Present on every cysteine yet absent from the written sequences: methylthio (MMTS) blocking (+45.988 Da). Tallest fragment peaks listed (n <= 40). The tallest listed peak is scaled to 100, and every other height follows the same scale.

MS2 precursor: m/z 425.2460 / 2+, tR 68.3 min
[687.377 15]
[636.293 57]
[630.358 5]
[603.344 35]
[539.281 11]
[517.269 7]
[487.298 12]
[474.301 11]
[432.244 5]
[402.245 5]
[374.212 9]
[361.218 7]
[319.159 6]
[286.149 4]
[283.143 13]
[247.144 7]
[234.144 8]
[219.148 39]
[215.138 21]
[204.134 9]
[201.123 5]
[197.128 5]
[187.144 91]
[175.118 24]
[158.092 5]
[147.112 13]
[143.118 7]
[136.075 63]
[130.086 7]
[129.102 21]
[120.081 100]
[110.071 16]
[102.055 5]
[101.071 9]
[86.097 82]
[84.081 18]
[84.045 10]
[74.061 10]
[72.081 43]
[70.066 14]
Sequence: FVEIVSR (confidence 0.95)
Molecular formula: C39H64N10O11 | Precursor error: +2.2 ppm | Share of listed intensity explained: 44% | Backbone bonds with an ion: 4 of 6 | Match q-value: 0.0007 | Taxon: Saccharomyces cerevisiae | Precursor neutral mass: 848.477 Da
Peaks accounted for:
y1: 175.118
y3: 361.218
y4: 474.301
y5: 603.344
b2: 247.144
y1-NH3: 158.092
a2: 219.148
immonium V: 72.081
immonium E-H2O: 84.045
immonium L/I: 86.097
immonium E: 102.055
immonium F: 120.081

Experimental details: Derived from Saccharomyces cerevisiae. Sample conditions: material: whole cell lysate, affinity pulldown eluate; medium: YPD; time: mid-exponential phase. Cleavage enzyme: trypsin. Data were collected on Q Exactive.